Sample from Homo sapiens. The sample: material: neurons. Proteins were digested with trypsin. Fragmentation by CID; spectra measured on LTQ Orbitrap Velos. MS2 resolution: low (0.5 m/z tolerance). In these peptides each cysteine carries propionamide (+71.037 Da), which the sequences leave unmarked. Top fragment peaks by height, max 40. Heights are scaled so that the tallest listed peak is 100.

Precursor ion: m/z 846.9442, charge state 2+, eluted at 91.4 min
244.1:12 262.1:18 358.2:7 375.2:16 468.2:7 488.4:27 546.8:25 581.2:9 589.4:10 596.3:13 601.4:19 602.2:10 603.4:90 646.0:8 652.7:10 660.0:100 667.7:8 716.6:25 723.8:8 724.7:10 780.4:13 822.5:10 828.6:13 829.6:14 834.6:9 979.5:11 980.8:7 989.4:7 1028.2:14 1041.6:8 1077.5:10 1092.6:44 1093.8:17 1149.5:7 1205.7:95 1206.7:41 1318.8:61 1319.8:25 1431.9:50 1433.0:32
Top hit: LQGVHDDVDIILLQD
Estimated probability: 99%
Modified residues: none; Chemical formula: C74H121N19O26; Calculated monoisotopic mass: 1691.8730 Da; Intensity explained: 80%; Bonds covered: 7 of 14; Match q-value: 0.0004; Organism: Homo sapiens; Observed mass: 1691.874 Da; Order not shown by the fragments: L1-V8
Explained peaks:
mz,ion
244.1,y_2-H2O
262.1,y_2
358.2,y_3-NH3
375.2,y_3
488.4,y_4
546.8,b_10++
601.4,y_5
603.4,b_11++
660.0,b_12++
716.6,b_13++
780.4,b_14++
829.6,y_7
979.5,b_9
1092.6,b_10
1093.8,b_10 isotope
1205.7,b_11
1206.7,b_11 isotope
1318.8,b_12
1319.8,b_12 isotope
1431.9,b_13
1433.0,b_13 isotope